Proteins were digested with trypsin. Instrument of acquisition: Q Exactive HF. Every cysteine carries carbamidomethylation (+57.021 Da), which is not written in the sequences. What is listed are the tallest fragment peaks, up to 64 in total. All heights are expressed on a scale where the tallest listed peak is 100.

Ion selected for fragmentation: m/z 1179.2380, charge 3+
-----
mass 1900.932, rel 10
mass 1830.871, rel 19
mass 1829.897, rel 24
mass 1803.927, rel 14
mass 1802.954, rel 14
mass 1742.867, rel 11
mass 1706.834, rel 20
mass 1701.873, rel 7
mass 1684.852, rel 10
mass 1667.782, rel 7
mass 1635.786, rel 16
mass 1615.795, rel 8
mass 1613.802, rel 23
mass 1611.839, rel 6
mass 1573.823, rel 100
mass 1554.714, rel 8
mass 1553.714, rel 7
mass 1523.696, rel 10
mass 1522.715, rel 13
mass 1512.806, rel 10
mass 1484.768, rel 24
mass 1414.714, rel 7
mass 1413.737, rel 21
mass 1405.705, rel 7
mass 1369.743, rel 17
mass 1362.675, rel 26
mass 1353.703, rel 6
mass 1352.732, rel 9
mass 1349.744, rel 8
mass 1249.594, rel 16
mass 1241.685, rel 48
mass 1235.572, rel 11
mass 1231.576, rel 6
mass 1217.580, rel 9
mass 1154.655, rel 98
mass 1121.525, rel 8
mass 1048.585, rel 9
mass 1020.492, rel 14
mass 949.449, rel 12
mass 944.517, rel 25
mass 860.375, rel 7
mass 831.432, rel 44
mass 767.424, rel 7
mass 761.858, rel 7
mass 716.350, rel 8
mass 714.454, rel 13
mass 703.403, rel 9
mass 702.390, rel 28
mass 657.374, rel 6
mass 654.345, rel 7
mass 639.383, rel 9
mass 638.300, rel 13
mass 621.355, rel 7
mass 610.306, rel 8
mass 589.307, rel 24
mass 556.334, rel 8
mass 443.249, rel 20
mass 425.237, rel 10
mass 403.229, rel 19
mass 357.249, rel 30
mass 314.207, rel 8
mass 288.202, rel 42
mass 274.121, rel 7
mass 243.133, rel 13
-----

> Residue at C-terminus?
Arginine, i.e. R.

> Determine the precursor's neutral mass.
3534.692 Da, found by subtracting 1.00728 from the m/z and multiplying the difference by 3.

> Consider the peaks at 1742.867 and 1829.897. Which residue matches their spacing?
A gap of 87.030 fits serine (S), residue mass 87.032.

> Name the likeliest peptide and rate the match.
SVQWHPDVATQLCLASEEDQSPIIELWDLR 90%

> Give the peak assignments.
243.13	int. IE
274.12	int. LC
288.20	y2
403.23	y3
589.31	y4
610.31	a5
638.30	b5
702.39	y5
761.86	b13++
831.43	y6
944.52	y7
949.45	b8
1020.49	b9
1121.53	b10
1154.66	y9
1231.58	b11-H2O
1241.69	y10
1249.59	b11
1352.73	y11-NH3
1362.68	b12
1369.74	y11
1484.77	y12
1522.72	b13
1613.80	y13
1635.79	b14
1706.83	b15
1742.87	y14
1829.90	y15
1900.93	y16

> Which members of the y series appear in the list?
y2, y3, y4, y5, y6, y7, y9, y10, y11, y12, y13, y14, y15 and y16.

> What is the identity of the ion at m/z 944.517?
At m/z 944.517: y7, corresponding to the last 7 residues (IELWDLR), charge 1+.

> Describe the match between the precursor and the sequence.
Computed m/z 1179.2436, giving -4.7 ppm error.